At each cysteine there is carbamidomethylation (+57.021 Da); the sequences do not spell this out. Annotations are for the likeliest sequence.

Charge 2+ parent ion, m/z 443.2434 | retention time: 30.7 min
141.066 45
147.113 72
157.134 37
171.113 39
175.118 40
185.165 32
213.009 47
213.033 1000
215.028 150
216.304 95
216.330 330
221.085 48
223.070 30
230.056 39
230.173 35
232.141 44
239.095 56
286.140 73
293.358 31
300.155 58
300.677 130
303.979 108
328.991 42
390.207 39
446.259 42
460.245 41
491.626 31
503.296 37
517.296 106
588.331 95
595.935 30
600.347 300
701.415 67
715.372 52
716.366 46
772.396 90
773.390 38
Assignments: 175.12 y1; 390.21 y3; 503.30 y4; 600.35 y5; 300.68 y5(2+); 715.37 y6; 772.40 y7; 171.11 b2; 286.14 b3
Candidate: LGDPIQSR (confident)
Mods: none
Formula: C37H64N12O13
Precursor error: +0.8 ppm
Taxon: Danio rerio
Observed mass: 884.472 Da

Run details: The sample is from Danio rerio. Outer segments isolated from dissected retinae, sucrose gradient enrichment, iST kit digestion (trypsin), iRT spike-in; nanoLC C18 (M-Class) on Q Exactive HF-X, DDA top20 HCD, label-free quantification. Sample conditions: material: photoreceptor outer segments (retina); genotype: bbs1 knockout; time: adult, 5 months; extract: sucrose gradient enriched outer segments. Proteolysis was carried out with trypsin. MS2 fragmentation method: HCD.